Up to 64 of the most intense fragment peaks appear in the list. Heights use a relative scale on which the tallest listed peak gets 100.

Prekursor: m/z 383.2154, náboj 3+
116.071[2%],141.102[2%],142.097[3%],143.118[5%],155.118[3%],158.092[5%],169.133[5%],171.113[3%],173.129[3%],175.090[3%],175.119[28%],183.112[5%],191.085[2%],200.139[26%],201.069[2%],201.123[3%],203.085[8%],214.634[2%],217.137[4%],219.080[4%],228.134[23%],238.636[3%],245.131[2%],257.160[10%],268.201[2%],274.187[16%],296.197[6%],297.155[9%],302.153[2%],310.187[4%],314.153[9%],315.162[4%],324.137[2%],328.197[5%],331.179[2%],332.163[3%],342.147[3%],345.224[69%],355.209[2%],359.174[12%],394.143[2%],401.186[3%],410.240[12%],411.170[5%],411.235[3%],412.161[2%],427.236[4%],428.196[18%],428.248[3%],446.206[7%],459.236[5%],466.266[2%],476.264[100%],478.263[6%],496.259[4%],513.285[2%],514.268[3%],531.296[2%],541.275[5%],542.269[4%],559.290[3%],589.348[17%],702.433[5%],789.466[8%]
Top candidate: NLMSLLMAVR
Probability: 0.99
Close rivals: none
Modifications: none; Precursor error: -0.8 ppm; Explained intensity: 82%; Backbone bonds with an ion: 8 of 9; Source protein: Fanconi anemia group E protein (FANCE, Q9HB96); Taxon: Homo sapiens; Order not shown by the fragments: N1-L2
Annotated peaks: 143.118 AV-CO internal | 158.092 y1-NH3 | 171.113 AV internal | 173.129 SL-CO internal | 175.090 MA-CO internal | 175.119 y1 | 183.112 SL-H2O internal | 191.085 MS-CO internal | 200.139 a2 | 201.069 MS-H2O internal | 201.123 SL internal | 203.085 MA internal | 217.137 LM-CO internal | 219.080 MS internal | 228.134 b2 | 238.636 y4++ | 245.131 LM internal | 257.160 y2-NH3 | 274.187 y2 | 302.153 MAV internal | 314.153 LMS-H2O internal | 328.197 y3-NH3 | 331.179 a3 | 332.163 LMS internal | 342.147 b3-NH3 | 345.224 y3 | 359.174 b3 | 428.196 b4-H2O | 446.206 b4 | 459.236 y4-NH3 | 476.264 y4 | 531.296 a5 | 541.275 b5-H2O | 542.269 b5-NH3 | 559.290 b5 | 589.348 y5 | 702.433 y6 | 789.466 y7

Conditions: Sample organism: Homo sapiens. Protein digestion was performed with trypsin. These are HCD spectra.